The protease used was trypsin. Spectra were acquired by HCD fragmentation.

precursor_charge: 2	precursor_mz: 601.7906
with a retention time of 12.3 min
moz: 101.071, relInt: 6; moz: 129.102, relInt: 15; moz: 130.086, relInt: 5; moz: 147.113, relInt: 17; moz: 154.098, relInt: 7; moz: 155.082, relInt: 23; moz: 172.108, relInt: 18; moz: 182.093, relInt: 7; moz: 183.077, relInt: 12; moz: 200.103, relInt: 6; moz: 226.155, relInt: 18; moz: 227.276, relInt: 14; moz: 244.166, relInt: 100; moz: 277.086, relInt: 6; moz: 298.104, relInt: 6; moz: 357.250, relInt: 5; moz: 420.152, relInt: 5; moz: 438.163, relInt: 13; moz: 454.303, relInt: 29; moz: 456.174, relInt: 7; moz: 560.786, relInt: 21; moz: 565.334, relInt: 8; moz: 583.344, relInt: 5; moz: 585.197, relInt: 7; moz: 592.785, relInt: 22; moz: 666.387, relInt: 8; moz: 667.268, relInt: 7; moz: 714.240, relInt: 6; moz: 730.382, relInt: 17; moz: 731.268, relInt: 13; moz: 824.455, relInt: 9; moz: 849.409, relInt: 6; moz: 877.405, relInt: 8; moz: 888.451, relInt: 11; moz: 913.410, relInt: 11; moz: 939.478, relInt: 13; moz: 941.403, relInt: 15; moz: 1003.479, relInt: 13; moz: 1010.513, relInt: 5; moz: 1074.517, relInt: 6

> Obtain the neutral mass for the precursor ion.
1201.567 Da, from (m/z − 1.00728) × 2.

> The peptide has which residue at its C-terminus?
Lysine, i.e. K.

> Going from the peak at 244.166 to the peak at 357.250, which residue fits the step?
Subtraction gives 113.084, which matches the residue mass of leucine or isoleucine (L/I) (113.084).

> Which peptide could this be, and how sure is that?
{"QADGTM(ox)EPLPK": 0.99}

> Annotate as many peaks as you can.
  101.071 a1
  129.102 y1-18
  130.086 y1-17
  147.113 y1
  172.108 a2
  182.093 b2-18
  183.077 b2-17
  200.103 b2
  226.155 y2-18
  244.166 y2
  277.086 internal M(ox)E
  298.104 b3-17
  357.250 y3
  454.303 y4
  456.174 b5-17
  565.334 y5-18
  583.344 y5
  592.785 precursor-18(2+)
  666.387 y6-64
  730.382 y6
  731.268 b7-18
  824.455 y8-64
  888.451 y8
  939.478 y9-64
  941.403 b9-18
  1003.479 y9
  1010.513 y10-64
  1074.517 y10

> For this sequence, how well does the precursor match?
We calculate m/z 601.7897, so the error is +1.5 ppm.

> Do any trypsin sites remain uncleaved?
Missed cleavages: none.